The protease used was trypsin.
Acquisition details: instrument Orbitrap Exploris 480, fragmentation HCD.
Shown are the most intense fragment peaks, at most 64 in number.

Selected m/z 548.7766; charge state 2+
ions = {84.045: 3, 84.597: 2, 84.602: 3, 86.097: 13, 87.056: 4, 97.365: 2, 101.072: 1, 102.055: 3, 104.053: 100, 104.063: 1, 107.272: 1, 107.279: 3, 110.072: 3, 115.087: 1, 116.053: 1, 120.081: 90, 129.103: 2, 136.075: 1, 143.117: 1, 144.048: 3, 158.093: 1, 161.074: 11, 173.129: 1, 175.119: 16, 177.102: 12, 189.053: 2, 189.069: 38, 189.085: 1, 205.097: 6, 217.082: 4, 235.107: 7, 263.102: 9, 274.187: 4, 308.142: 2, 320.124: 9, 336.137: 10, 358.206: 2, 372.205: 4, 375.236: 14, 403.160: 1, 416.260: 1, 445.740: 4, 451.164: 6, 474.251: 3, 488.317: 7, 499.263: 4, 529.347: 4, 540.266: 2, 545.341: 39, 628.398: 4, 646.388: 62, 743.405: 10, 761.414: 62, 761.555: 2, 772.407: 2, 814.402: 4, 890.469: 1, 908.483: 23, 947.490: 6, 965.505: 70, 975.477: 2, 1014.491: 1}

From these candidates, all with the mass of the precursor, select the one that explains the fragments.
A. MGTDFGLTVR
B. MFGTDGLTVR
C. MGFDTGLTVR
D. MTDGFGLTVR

C, i.e. MGFDTGLTVR.

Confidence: confident
Fragment matches: 104.053 = M immonium; 120.081 = F immonium; 965.505 = y(9)+; 761.414 = y(7)+; 646.388 = y(6)+; 545.341 = y(5)+; 189.069 = b(2)+; 908.483 = y(8)+; 175.119 = y(1)+; 375.236 = y(3)+; 86.097 = L/I immonium; 177.102 = int(GF-CO); 161.074 = a(2)+; 336.137 = b(3)+; 743.405 = y(7)-H2O+; 263.102 = int(FD); 320.124 = int(GFD); 488.317 = y(4)+; 235.107 = int(FD-CO); 947.490 = y(9)-H2O+; 451.164 = b(4)+; 205.097 = int(GF); 445.740 = y(8)-H2O++; 274.187 = y(2)+; 372.205 = y(7)-H2O++; 217.082 = int(DT); 474.251 = y(9)-H2O++; 358.206 = y(3)-NH3+; 540.266 = p-NH3++; 308.142 = a(3)+; 158.093 = y(1)-NH3+; 189.085 = int(DT-CO); 890.469 = y(8)-H2O+